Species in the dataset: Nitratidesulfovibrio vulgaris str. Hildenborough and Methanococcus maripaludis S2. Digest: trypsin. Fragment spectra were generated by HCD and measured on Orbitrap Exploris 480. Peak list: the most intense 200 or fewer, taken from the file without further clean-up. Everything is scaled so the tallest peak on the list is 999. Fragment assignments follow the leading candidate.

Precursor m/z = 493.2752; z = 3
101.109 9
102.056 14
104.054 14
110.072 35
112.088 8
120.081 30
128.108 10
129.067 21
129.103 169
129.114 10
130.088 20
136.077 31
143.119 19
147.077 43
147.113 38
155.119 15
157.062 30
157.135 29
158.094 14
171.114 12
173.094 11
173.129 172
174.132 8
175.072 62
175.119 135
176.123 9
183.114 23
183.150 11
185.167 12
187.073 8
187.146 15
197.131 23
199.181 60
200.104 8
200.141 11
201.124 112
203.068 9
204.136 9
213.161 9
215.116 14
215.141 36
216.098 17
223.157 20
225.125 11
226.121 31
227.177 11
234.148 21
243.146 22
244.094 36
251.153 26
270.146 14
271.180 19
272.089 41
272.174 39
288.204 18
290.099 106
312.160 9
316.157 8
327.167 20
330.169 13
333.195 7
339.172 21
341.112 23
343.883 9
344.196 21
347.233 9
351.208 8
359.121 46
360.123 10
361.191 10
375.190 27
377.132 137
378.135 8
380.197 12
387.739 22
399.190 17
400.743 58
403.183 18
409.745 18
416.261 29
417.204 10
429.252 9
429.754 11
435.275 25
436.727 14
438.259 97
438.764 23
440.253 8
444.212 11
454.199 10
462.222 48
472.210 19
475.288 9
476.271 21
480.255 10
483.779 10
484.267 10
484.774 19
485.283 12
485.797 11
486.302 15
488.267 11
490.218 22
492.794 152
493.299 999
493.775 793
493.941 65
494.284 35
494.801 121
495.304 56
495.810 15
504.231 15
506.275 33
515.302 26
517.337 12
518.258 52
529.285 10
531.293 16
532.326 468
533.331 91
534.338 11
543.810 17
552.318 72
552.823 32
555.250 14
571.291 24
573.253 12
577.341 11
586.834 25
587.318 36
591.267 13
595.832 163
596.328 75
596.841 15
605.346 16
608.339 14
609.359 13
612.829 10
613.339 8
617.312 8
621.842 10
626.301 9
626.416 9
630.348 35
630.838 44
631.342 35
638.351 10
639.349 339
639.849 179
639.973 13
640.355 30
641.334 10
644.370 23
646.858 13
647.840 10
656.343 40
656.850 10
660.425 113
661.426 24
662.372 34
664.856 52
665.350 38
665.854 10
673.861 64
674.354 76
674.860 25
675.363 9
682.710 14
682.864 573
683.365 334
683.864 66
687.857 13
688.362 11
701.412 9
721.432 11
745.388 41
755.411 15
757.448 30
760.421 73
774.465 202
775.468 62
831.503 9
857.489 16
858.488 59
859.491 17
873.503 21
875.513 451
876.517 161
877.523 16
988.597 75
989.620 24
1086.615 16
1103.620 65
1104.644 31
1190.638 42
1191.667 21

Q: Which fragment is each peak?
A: y1 +R at 175.12, y2 +I at 288.20, y3 +F at 435.28, y4 +P at 532.33, y5 +K at 660.43, y6 +N at 774.47, y6++ at 387.74, y7 +T at 875.51, y7++ at 438.26, y8 +I at 988.60, y9 +D at 1103.62, y9++ at 552.32, y10++ +S at 595.83, y11++ +S at 639.35, y12++ +S at 682.86, b2 +IS at 201.12, b4 +SS at 375.19, b5 +D at 490.22, y1-NH3 at 158.09, y2-NH3 at 271.18, y4-NH3 at 515.30, y7-NH3 at 858.49, y7-H2O++ at 429.25, y8-H2O++ at 485.80, y10-NH3++ at 587.32, y11-H2O++ at 630.35, y11-NH3++ at 630.84, y12-H2O++ at 673.86, y12-NH3++ at 674.35, b2-H2O at 183.11, b3-H2O at 270.15, b5-H2O at 472.21, a2 at 173.13, a5 at 462.22, internal SS-CO at 147.08, internal SS-H2O at 157.06, internal SS at 175.07, internal IT-CO at 187.15, internal IT-H2O at 197.13, internal SD at 203.07, internal IT at 215.14, internal TN at 216.10, internal NK at 243.15, internal SSD-H2O at 272.09, internal SSD at 290.10, internal DIT at 330.17, internal TNK at 344.20, internal SSSD at 377.13, internal SSDI at 403.18, internal DITN at 444.21, imm(K) at 101.11, imm(R-NH3) at 112.09, imm(F) at 120.08, imm(R) at 129.11, a2 13C at 174.13, y1 13C at 176.12, internal SSSD 13C at 378.14, y7++ 13C at 438.76, y4 13C at 533.33, y4 13C2 at 534.34, y9++ 13C at 552.82, y10++ 13C at 596.33, y11-NH3++ 13C at 631.34, y11++ 13C at 639.85, y11++ 13C2 at 640.36, y5 13C at 661.43, y12-NH3++ 13C at 674.86, y12-NH3++ 13C2 at 675.36, y12++ 13C at 683.37, y12++ 13C2 at 683.86, y6 13C at 775.47, y7-NH3 13C at 859.49, y7 13C at 876.52, y7 13C2 at 877.52

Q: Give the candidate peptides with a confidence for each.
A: ISSSDITNKPFIR
Est. probability: 99%

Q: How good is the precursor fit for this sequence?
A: The error is +6.8 ppm, given a calculated m/z of 493.2718.

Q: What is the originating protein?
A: NeuB family protein (DVU_0349, Q72F65, Nitratidesulfovibrio vulgaris), residues 132 to 144.

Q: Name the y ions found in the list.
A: y1, y2, y3, y4, y5, y6, y7, y8, y9, y10, y11 and y12.

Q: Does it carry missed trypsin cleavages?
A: No site was missed.